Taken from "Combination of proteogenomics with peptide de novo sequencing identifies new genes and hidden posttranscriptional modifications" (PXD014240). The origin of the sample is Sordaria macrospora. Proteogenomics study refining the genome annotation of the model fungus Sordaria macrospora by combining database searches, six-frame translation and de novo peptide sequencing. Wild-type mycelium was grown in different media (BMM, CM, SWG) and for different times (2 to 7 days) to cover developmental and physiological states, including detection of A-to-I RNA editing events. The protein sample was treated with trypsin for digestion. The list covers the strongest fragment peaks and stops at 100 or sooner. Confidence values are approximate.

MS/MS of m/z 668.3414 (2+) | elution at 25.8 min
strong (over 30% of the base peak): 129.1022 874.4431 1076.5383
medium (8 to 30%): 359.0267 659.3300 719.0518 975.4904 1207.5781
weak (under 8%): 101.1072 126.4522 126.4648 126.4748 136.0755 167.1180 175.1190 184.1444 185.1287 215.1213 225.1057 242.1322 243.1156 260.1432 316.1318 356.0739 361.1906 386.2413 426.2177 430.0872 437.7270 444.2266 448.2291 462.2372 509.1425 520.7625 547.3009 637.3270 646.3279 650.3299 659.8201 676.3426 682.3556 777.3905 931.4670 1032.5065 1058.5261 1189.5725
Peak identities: 175.1190 (y1 +R), 448.2291 (y3 +LC(+57.02)), 547.3009 (y4 +V), 676.3426 (y5 +E), 777.3905 (y6 +T), 874.4431 (y7 +P), 437.7270 (y7++), 975.4904 (y8 +T), 1076.5383 (y9 +T), 1207.5781 (y10 +M), 260.1432 (b2 +KM), 361.1906 (b3 +T), 462.2372 (b4 +T), 1058.5261 (y9-H2O), 1189.5725 (y10-H2O), 242.1322 (b2-H2O), 243.1156 (b2-NH3), 444.2266 (b4-H2O), 101.1072 (a1), 659.3300 (parent-H2O++), 659.8201 (parent-NH3++)
Potential peptides: {"KMTTPTEVLC(+57.02)R": "99%"}
Modified residues: carbamidomethylation on C10
Elemental formula: C55H98N16O18S2
Calculated monoisotopic mass: 1334.6686 Da
Intensity explained: 69%
Protein: non-specific serine/threonine protein kinase (SMACR_01363, A0A8S8ZYD9)
Neutral mass: 1334.668 Da